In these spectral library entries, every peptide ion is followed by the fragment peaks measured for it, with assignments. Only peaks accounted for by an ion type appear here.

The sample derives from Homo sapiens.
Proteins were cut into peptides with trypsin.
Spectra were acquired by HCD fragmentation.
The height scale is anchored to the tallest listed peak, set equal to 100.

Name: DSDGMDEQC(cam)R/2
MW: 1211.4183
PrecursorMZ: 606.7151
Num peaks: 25
102.06 3 immonium E
104.05 15 immonium M
175.07 37 a2
175.12 13 y1
185.05 21 b2-H2O
203.07 25 b2
217.08 4 int DE-CO
245.08 8 int DE
260.09 3 int SDG
300.08 20 b3-H2O
318.09 7 b3
318.12 3 y2-NH3
335.15 18 y2
357.11 4 b4-H2O
375.12 14 b4
419.66 3 y6^2
463.21 23 y3
574.23 4 y4-H2O
575.23 3 y4-NH3
592.25 38 y4
690.25 3 y5-NH3
707.28 100 y5
838.32 21 y6
895.34 52 y7
1010.37 30 y8
Certainty: 0.99

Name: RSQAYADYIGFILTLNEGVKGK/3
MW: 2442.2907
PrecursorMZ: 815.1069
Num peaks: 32
120.08 100 immonium F
129.10 16 y1-H2O
136.08 50 immonium Y
177.10 7 int GF-CO
204.13 14 y2
205.10 12 int GF
318.18 8 int IGF
332.23 18 y3
478.22 10 b8^2
488.32 13 y5
529.82 12 y10^2
534.76 7 b9^2
535.26 8 b9^2 isotope
563.27 26 b10^2
617.37 7 y6
636.80 13 b11^2
637.31 15 b11^2 isotope
693.35 7 b12^2
693.85 9 b12^2 isotope
731.41 31 y7
792.37 69 b7
844.49 29 y8
945.54 71 y9
955.43 65 b8
1058.63 67 y10
1068.51 24 b9
1125.54 78 b10
1171.71 22 y11
1272.61 48 b11
1318.79 7 y12
1375.80 26 y13
1385.69 14 b12
Certainty: 0.99